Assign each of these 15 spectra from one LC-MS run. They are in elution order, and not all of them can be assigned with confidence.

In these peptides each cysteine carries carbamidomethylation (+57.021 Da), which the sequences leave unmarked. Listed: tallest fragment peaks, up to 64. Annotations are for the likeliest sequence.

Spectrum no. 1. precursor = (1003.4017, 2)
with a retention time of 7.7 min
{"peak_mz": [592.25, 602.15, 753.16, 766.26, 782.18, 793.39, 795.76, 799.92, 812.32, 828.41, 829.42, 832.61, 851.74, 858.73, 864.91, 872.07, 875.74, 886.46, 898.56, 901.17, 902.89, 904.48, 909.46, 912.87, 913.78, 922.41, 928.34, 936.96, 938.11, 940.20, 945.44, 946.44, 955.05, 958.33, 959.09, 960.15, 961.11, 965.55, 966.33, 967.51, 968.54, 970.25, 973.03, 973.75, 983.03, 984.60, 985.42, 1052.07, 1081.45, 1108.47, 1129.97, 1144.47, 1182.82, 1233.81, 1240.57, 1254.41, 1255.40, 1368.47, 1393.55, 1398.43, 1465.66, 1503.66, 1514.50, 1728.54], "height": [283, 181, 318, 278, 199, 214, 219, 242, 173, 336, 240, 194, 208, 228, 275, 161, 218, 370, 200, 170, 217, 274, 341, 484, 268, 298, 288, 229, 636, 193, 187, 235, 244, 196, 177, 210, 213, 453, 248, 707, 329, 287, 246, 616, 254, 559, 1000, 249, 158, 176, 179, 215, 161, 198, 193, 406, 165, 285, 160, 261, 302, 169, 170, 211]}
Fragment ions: 592.25 b5, 782.18 y7, 864.91 y16²⁺, 938.11 y8, 1254.41 y12, 1255.40 y12 13C, 1368.47 b13, 1728.54 y16
Peptide: YNSQVCGGSDRGSCNCGK
Probability correct: 90%
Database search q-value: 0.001; Observed mass: 2004.789 Da; Order not fixed by the main ion series: Y1-N2, S3-V5, G7-D10, G12-S13, C14-K18

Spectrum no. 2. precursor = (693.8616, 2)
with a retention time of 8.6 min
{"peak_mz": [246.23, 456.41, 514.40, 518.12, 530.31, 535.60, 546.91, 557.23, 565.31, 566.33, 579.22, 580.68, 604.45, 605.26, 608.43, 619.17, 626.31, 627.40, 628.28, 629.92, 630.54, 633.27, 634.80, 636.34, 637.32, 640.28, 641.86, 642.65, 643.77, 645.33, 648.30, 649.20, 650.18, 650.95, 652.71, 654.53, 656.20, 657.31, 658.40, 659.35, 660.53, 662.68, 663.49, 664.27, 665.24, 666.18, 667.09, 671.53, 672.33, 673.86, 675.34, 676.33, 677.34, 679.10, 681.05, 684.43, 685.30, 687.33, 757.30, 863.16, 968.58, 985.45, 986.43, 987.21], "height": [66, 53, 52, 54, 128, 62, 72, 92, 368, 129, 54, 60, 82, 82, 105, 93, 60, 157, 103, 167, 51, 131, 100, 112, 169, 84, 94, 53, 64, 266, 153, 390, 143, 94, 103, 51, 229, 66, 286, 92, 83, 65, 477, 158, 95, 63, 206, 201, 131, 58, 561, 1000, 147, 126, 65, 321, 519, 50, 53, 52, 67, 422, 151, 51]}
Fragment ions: 246.23 a2, 530.31 y5, 557.23 y10²⁺, 627.40 y6-H2O, 645.33 y6, 685.30 parent-H2O²⁺, 757.30 y7-NH3, 985.45 y9, 986.43 y9 13C
Peptide: CIKPNEDKVAGR
Probability correct: 90%
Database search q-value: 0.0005; Observed mass: 1385.709 Da; Order not fixed by the main ion series: C1-I2, P4-E6, K8-R12

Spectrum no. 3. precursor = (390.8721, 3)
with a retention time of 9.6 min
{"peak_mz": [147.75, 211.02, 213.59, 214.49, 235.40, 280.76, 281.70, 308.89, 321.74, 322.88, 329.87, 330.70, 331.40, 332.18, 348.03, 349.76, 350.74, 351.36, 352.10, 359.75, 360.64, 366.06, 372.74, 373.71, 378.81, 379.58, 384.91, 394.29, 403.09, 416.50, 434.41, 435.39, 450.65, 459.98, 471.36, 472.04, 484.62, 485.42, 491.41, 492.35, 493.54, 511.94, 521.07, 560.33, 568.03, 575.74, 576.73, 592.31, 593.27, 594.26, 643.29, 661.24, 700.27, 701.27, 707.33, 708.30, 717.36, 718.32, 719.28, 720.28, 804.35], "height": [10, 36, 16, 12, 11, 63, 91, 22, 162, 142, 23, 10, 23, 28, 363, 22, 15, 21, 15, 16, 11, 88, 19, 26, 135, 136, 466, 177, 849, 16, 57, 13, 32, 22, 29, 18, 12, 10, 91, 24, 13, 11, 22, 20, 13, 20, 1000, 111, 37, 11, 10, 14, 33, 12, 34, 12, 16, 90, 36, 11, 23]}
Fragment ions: 211.02 b2-H2O, 348.03 b6²⁺ or y9³⁺, 366.06 b3, 384.91 parent-H2O³⁺, 394.29 y7-H2O²⁺, 403.09 y7²⁺
Peptide: EVHTKVISEE
Probability correct: 40%
Observed mass: 1169.594 Da

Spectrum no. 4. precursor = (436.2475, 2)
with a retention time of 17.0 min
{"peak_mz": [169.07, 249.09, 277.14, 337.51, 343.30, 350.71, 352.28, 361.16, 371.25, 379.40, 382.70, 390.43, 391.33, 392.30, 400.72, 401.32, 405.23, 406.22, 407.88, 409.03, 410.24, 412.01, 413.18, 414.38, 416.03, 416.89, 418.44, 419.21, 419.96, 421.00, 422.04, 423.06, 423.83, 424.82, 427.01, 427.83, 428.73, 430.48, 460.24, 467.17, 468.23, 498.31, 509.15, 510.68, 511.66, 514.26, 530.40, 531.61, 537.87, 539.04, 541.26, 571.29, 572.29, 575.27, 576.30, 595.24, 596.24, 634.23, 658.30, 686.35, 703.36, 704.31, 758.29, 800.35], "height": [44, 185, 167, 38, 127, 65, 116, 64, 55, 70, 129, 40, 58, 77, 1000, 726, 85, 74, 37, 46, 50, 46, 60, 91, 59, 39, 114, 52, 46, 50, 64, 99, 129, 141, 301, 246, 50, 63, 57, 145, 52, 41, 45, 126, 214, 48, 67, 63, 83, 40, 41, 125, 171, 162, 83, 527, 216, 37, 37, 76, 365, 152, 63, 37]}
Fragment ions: 169.07 b2, 343.30 y6-H2O²⁺ or y3-H2O, 352.28 y6²⁺, 361.16 y3, 400.72 y7²⁺, 412.01 b4, 427.01 parent-H2O²⁺, 460.24 y4, 575.27 y5, 595.24 b6-NH3, 596.24 b6-NH3 13C, 686.35 y6-NH3, 703.36 y6, 704.31 y6 13C, 800.35 y7
Peptide: APQDVTLK
Probability correct: 95%
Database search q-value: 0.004; Observed mass: 870.480 Da; Order not fixed by the main ion series: T6-K8

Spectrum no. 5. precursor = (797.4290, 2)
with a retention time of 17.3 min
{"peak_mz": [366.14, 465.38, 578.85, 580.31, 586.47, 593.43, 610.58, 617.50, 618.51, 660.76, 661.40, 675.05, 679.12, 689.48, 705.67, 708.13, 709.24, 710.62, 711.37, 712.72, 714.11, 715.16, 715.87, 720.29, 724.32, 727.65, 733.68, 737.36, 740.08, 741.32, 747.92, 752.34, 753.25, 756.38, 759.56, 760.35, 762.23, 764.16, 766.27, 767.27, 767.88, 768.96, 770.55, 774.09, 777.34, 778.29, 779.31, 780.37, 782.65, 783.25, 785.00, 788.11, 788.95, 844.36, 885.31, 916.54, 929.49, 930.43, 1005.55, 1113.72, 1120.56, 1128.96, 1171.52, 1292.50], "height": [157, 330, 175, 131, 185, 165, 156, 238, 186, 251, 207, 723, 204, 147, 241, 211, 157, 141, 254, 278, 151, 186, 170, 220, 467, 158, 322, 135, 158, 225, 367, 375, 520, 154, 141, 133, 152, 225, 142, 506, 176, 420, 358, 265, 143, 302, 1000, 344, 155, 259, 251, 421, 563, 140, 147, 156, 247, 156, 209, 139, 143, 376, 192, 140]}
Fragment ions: 366.14 b3, 580.31 a5, 675.05 b11²⁺, 724.32 b12²⁺, 747.92 y12²⁺, 788.11 parent-H2O²⁺
Peptide: VHEELRNHGLYVK
Probability correct: 99%
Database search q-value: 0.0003; Observed mass: 1592.843 Da; Order not fixed by the main ion series: H2-E3, E4-Y11

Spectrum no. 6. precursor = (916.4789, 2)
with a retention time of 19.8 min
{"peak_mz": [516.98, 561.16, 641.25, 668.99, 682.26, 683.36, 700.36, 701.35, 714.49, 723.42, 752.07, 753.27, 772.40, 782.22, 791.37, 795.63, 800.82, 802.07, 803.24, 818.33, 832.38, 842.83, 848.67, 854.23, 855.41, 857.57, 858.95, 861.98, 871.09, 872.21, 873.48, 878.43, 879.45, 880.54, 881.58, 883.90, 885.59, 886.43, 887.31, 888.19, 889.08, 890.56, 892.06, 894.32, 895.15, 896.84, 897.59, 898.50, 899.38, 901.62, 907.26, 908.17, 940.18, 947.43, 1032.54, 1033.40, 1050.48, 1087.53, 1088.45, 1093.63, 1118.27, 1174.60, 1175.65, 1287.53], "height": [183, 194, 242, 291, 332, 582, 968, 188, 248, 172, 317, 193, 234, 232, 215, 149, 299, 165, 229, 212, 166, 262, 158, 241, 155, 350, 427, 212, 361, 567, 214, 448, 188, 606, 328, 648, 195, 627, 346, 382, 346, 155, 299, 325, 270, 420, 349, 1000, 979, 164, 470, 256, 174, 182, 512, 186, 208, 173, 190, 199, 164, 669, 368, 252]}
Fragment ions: 641.25 b6-NH3, 752.07 y13²⁺, 795.63 y14²⁺, 857.57 y7, 907.26 parent-H2O²⁺, 1087.53 y9, 1174.60 y10, 1175.65 y10 13C, 1287.53 y11
Peptide: NQSSQISTEKVNQLQK
Probability correct: 90%
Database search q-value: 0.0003; Observed mass: 1830.943 Da; Order not fixed by the main ion series: N1-Q2, S4-Q5, T8-E9, K10-K16

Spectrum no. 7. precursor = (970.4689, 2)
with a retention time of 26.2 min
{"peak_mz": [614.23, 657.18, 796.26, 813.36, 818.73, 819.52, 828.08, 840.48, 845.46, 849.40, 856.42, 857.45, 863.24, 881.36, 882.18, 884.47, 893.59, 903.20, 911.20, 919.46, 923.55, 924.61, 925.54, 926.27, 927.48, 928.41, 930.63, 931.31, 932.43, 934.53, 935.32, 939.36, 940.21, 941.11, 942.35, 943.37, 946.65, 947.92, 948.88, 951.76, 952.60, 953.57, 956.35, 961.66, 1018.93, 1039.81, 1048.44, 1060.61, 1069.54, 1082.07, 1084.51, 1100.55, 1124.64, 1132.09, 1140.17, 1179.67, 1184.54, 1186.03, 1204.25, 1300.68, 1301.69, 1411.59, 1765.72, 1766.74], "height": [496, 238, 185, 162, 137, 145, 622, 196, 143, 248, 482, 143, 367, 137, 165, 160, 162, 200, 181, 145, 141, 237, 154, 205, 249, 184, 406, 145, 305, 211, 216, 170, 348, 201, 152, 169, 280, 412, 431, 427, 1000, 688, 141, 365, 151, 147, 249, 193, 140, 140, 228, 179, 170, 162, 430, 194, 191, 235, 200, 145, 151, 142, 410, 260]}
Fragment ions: 828.08 y15²⁺, 840.48 y8, 856.42 b8, 857.45 b8 13C, 961.66 parent-H2O²⁺, 1084.51 y10, 1100.55 b10, 1411.59 y13, 1765.72 b17, 1766.74 b17 13C
Peptide: VADRSPTEMLHSTPAGDR
Probability correct: 90%
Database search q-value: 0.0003; Observed mass: 1938.923 Da; Order not fixed by the main ion series: V1-D3, R4-S5, P6-E8, M9-L10, H11-D17

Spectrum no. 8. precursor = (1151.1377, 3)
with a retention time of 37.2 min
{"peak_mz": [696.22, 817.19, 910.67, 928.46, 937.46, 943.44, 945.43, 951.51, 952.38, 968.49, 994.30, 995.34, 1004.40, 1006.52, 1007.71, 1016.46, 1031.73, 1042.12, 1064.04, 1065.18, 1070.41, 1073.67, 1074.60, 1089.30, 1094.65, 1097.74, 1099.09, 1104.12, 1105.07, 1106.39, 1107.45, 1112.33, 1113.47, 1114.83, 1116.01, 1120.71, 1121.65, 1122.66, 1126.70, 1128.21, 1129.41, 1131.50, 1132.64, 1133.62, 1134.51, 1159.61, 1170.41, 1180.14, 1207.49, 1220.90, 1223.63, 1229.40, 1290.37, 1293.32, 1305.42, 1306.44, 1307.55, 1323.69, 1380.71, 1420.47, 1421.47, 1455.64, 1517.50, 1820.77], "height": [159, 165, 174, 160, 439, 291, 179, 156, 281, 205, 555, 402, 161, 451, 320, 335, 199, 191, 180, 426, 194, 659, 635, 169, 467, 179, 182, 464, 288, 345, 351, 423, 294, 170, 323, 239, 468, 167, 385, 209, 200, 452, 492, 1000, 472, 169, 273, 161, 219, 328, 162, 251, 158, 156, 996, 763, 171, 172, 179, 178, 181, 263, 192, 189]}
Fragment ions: 937.46 y7, 943.44 b17-H2O²⁺, 952.38 b17²⁺, 968.49 y16²⁺, 994.30 y8, 995.34 y8 13C, 1016.46 b18²⁺, 1065.18 b19-H2O²⁺, 1070.41 y27³⁺, 1073.67 b10 or b19²⁺, 1097.74 y18²⁺, 1104.12 y28³⁺, 1180.14 b21²⁺, 1229.40 b22²⁺, 1305.42 y11, 1306.44 y11 13C, 1420.47 y12, 1421.47 y12 13C
Peptide: AATPAETCRDANEELNCQDPDVGDMEEEER
Probability correct: 90%
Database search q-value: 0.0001; Observed mass: 3450.391 Da; Order not fixed by the main ion series: P4-N12, L15-C17, P20-D21, D24-R30

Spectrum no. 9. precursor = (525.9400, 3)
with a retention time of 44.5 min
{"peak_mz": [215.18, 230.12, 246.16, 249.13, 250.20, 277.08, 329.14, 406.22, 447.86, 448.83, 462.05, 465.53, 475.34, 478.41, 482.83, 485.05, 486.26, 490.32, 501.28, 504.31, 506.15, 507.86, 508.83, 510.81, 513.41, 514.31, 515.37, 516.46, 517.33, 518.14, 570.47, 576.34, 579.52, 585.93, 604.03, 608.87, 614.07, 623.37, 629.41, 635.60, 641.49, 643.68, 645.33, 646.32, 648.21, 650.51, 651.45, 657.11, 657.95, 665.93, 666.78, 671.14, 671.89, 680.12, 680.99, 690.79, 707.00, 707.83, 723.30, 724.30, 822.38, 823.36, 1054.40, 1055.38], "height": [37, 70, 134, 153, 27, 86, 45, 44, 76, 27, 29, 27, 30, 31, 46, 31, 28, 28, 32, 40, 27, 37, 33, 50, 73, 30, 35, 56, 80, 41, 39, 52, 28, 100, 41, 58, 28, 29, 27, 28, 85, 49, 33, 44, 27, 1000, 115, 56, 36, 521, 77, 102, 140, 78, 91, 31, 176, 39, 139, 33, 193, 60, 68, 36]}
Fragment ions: 246.16 y2, 249.13 a2, 277.08 b2, 406.22 b3, 585.93 y10²⁺, 641.49 y11-H2O²⁺, 650.51 y11²⁺, 665.93 b11²⁺
Peptide: YLENYYGLAKDVK
Probability correct: 90%
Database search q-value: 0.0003; Observed mass: 1574.798 Da; Order not fixed by the main ion series: Y1-L2, N4-D11, V12-K13

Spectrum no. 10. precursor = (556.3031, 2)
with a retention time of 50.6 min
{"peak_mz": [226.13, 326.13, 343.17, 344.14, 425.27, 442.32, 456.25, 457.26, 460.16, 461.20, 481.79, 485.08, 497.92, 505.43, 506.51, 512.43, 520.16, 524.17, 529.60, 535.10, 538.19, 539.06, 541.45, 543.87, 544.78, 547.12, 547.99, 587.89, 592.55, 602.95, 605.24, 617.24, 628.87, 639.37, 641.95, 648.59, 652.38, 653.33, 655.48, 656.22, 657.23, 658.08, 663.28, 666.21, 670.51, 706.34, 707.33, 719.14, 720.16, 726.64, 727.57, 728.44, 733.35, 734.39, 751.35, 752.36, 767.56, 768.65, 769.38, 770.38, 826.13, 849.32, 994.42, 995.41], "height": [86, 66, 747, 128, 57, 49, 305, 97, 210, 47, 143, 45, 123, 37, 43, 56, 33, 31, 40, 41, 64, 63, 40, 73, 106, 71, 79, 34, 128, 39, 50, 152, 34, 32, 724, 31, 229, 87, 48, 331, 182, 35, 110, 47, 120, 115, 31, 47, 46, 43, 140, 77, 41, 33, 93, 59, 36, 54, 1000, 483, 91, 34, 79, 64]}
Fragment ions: 326.13 y3-NH3, 343.17 y3, 456.25 y4, 457.26 y4 13C, 460.16 b5, 461.20 b5 13C, 652.38 y6, 653.33 y6 13C, 656.22 b7, 657.23 b7 13C, 751.35 b8-H2O, 752.36 b8-H2O 13C, 769.38 b8, 770.38 b8 13C
Peptide: VTSGDPVLPQV
Probability correct: 99%
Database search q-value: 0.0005; Observed mass: 1110.592 Da; Order not fixed by the main ion series: V1-D5, P6-V7, P9-V11

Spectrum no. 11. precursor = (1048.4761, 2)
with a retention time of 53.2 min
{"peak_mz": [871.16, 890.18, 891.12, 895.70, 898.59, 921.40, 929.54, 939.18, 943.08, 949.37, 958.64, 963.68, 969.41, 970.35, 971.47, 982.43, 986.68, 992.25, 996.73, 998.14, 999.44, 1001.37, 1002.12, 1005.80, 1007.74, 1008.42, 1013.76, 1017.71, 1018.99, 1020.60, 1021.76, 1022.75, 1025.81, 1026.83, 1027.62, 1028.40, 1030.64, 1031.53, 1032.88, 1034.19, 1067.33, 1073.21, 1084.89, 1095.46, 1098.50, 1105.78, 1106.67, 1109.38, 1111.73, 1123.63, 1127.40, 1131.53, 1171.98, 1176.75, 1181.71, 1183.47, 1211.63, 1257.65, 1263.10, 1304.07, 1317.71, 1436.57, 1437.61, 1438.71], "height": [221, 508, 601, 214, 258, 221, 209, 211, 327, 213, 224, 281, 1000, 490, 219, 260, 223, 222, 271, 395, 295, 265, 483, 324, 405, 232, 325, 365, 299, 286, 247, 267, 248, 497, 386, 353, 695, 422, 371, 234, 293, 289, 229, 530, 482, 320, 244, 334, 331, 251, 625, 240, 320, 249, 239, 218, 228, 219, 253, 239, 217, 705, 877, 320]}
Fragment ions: 898.59 y15²⁺, 969.41 y8, 970.35 y8 13C, 1098.50 y9, 1127.40 b10, 1211.63 y10, 1436.57 y12
Peptide: VNSMDLPQLEPDTSYCAR
Probability correct: 90%
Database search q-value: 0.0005; Observed mass: 2094.938 Da; Order not fixed by the main ion series: V1-S3, M4-L6, P7-Q8, P11-R18

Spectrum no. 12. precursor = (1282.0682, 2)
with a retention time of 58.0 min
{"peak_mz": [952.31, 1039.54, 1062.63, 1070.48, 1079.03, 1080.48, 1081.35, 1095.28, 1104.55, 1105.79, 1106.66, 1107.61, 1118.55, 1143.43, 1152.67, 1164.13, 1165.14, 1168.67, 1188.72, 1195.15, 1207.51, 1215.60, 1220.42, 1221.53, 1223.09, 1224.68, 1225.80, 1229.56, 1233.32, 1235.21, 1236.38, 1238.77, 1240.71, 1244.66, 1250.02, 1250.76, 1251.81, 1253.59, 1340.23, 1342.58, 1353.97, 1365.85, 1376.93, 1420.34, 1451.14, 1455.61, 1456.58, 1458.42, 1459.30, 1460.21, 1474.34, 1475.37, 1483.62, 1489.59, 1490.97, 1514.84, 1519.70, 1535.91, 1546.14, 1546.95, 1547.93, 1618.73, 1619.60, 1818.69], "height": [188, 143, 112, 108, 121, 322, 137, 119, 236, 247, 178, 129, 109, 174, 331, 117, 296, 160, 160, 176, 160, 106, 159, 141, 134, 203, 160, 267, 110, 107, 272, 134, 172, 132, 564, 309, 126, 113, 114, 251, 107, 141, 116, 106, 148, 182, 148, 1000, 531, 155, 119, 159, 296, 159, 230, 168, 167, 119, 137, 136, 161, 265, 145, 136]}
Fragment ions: 952.31 y9, 1039.54 y19²⁺, 1080.48 y10, 1081.35 y10 13C, 1152.67 y21²⁺, 1342.58 y12, 1455.61 y13 or a14, 1483.62 b14, 1618.73 y14, 1619.60 y14 13C, 1818.69 y16
Peptide: MGAPEAGMAEYLFDKHTLGHGDES
Probability correct: 99%
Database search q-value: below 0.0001; Observed mass: 2562.122 Da; Order not fixed by the main ion series: M1-A3, P4-E5, A6-M8, A9-E10, Y11-L12, F13-D14, H16-S24

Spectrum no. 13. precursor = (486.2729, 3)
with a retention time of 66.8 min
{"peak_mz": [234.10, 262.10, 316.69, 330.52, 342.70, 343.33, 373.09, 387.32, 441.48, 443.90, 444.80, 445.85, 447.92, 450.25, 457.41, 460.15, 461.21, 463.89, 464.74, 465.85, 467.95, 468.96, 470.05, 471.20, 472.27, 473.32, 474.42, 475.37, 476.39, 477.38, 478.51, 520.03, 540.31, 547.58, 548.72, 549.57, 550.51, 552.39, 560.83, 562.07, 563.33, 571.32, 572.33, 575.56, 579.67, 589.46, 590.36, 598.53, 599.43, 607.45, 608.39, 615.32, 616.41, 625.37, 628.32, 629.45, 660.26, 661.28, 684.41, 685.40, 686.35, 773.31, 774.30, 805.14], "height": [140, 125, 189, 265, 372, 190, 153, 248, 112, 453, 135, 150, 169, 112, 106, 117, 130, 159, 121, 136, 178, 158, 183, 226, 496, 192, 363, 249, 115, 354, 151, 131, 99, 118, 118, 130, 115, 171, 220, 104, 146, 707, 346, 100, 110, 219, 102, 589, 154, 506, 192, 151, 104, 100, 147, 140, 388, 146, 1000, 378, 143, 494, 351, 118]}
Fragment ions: 234.10 a2, 262.10 b2, 342.70 y6²⁺, 387.32 b7²⁺, 443.90 b8²⁺, 447.92 y8²⁺, 472.27 y4, 473.32 y4 13C, 548.72 y10²⁺, 571.32 y5, 572.33 y5 13C, 598.53 y11²⁺, 607.45 b11²⁺, 660.26 b6, 661.28 b6 13C, 684.41 y6, 685.40 y6 13C, 773.31 b7
Peptide: NFVDSPIIVDIPK
Probability correct: 99%
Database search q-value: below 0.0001; Observed mass: 1455.797 Da; Order not fixed by the main ion series: N1-F2, D4-S5, D10-I11, P12-K13

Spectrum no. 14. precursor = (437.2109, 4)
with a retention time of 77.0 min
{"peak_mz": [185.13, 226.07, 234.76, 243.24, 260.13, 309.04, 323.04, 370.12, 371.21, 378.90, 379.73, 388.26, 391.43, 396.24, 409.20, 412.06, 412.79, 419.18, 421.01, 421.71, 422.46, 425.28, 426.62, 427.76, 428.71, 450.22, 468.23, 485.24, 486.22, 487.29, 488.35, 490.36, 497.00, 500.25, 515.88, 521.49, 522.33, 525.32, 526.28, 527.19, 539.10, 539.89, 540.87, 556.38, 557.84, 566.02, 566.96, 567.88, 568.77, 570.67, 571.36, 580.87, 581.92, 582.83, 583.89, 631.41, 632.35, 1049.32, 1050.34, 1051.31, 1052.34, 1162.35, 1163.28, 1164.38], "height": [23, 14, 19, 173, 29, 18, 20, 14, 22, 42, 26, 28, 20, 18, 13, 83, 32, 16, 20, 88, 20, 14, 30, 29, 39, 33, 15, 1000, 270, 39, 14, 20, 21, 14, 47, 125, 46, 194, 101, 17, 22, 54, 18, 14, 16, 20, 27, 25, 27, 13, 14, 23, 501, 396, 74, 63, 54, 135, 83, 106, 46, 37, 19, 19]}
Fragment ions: 243.24 b2, 391.43 y6²⁺, 450.22 y3, 485.24 b4, 486.22 b4 13C, 521.49 y4, 522.33 y4 13C, 525.32 y9-H2O²⁺, 631.41 y11²⁺, 1049.32 y9-H2O, 1050.34 y9-H2O 13C
Peptide: LEEIPPASQEMAQM[+15.9949]R
Probability correct: 75%
Competing matches: LEEIPPASQEM[+15.9949]AQMR 10%
Observed mass: 1744.814 Da

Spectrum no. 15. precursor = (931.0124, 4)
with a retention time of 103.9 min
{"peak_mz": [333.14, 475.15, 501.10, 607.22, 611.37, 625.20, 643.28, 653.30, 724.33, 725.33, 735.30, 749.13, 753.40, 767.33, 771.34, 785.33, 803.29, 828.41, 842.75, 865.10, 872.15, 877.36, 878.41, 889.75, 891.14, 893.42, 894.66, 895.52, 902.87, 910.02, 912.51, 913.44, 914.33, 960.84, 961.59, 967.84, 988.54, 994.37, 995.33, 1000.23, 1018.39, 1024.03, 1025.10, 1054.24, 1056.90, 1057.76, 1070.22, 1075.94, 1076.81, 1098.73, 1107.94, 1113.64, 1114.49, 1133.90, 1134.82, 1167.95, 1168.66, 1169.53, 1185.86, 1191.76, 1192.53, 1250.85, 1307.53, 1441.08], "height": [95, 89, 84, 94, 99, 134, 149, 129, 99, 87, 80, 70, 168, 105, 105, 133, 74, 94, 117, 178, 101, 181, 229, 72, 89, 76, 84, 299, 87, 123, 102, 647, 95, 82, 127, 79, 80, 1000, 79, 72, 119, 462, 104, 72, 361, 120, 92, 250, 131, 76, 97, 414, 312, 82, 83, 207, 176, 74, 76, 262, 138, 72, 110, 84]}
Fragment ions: 611.37 b6, 653.30 y6, 724.33 y7, 1133.90 b21²⁺, 1250.85 b23²⁺, 1307.53 b24²⁺
Peptide: GKPQISTSSSQTPLLQWVLTLSFLLATVAVGIYAM
Probability correct: 60%
Observed mass: 3720.020 Da

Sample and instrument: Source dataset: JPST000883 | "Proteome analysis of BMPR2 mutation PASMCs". The sample comes from Mus musculus. Proteolysis was carried out with trypsin. Which instrument? Orbitrap Fusion ETD. The fragment scans are low resolution (about ±0.5 m/z).